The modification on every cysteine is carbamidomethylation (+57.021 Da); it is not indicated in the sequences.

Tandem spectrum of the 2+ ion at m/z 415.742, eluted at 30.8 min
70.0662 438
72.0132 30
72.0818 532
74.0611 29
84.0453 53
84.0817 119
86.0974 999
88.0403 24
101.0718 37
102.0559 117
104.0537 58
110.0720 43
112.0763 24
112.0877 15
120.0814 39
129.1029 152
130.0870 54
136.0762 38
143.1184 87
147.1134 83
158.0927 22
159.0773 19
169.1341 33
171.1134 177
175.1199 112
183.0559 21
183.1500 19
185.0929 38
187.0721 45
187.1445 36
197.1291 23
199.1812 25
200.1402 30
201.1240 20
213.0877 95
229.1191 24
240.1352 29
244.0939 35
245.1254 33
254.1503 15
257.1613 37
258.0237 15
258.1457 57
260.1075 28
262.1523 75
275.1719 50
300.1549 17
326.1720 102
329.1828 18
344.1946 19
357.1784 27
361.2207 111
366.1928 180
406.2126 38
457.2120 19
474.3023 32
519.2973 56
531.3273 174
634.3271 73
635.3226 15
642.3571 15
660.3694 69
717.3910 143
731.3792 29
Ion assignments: {"y(1) +R": 175.1199, "y(2) +S": 262.1523, "y(3) +V": 361.2207, "y(4) +I": 474.3023, "y(5) +G": 531.3273, "y(6) +E": 660.3694, "y(7) +G": 717.3910, "b(2) +LG": 171.1134, "b(3) +E": 300.1549, "b(4) +G": 357.1784, "y(1)-NH3": 158.0927, "y(2)-NH3": 245.1254, "y(3)-NH3": 344.1946, "y(5)-H2O++": 257.1613, "y(6)-H2O": 642.3571, "a(2)": 143.1184, "a(4)": 329.1828, "internal-GE-CO": 159.0773, "internal-GE": 187.0721, "internal-GEG": 244.0939, "imm(V)": 72.0818, "imm(E-H2O)": 84.0453, "imm(L/I)": 86.0974, "imm(E)": 102.0559, "imm(R-NH3)": 112.0877}
Top hit: LGEGIVSR
P(correct): 99%
Not ruled out: none found
Bonds covered: 7 of 7
Protein match: ATP synthase subunit b (atpF, A0A2C9CAF7)
Position in protein: 93-100
Organism: Kuenenia stuttgartiensis
Likely co-fragmented peptide: VPDLMQK/2 at m/z 415.73, with y(1) 147.1134, b(2) 197.1291, y(2) 275.1719, y(3) 406.2126, y(4) 519.2973, y(5) 634.3271, y(6) 731.3792

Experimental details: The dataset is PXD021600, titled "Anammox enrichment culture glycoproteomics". The study's record names Candidatus Kuenenia stuttgartensis and Candidatus Brocadia sapporoensis. Bead-beating lysis, TCA precipitation, reduction/alkylation, trypsin digestion, HLB desalting, optional ZIC glycopeptide enrichment or in-gel digestion; nanoLC C18 on Q Exactive Plus, DDA top10 (MS2 17K or 140K resolution). Experimental condition: material: enrichment culture biomass. Peptides were produced with trypsin as the protease. Fragmentation: HCD.